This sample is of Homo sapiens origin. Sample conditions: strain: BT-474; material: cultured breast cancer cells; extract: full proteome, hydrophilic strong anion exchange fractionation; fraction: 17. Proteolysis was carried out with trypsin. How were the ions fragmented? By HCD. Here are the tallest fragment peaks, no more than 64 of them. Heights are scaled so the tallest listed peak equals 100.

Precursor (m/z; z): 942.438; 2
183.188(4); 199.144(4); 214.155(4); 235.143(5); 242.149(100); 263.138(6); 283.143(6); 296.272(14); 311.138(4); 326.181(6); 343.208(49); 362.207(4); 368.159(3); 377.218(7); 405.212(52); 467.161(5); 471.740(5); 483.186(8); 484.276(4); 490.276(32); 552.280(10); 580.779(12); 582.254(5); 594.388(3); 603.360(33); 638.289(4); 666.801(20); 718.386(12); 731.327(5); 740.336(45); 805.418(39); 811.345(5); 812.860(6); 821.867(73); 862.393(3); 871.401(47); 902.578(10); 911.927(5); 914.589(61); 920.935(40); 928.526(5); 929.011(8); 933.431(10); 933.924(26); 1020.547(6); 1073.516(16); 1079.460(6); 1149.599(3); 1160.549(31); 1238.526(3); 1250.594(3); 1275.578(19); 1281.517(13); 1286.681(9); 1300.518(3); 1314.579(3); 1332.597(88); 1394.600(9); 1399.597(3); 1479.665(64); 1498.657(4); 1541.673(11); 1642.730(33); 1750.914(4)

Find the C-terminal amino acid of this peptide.
The residue is arginine (R).

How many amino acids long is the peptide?
16 residues in total.

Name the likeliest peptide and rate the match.
1. [Carbamyl]-VVYFGDSMHSDIFPAR (prob. 0.99)

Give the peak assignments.
343.208  y(3)
490.276  y(4)
603.360  y(5)
718.386  y(6)
805.418  y(7)
471.740  y(8) 2+
1073.516  y(9)
1160.549  y(10)
580.779  y(10) 2+
1275.578  y(11)
638.289  y(11) 2+
1332.597  y(12)
666.801  y(12) 2+
1479.665  y(13)
740.336  y(13) 2+
1642.730  y(14)
821.867  y(14) 2+
871.401  y(15) 2+
242.149  b(2)
405.212  b(3)
552.280  b(4)
1079.460  b(9)
1281.517  b(11)
1394.600  b(12)
1541.673  b(13)
326.181  y(3)-NH3
1314.579  y(12)-H2O
731.327  y(13)-H2O 2+
812.860  y(14)-H2O 2+
862.393  y(15)-H2O 2+
214.155  a(2)
377.218  a(3)
933.431  prec-H2O 2+
933.924  prec-NH3 2+
235.143  int VY-CO
263.138  int VY
283.143  int YF-CO
311.138  int YF
368.159  int YFG
483.186  int YFGD

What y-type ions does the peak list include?
y3, y4, y5, y6, y7, y8, y9, y10, y11, y12, y13, y14 and y15.

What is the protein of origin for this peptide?
5'-nucleotidase domain-containing protein 1 (NT5DC1, Q5TFE4), residues 308 to 323.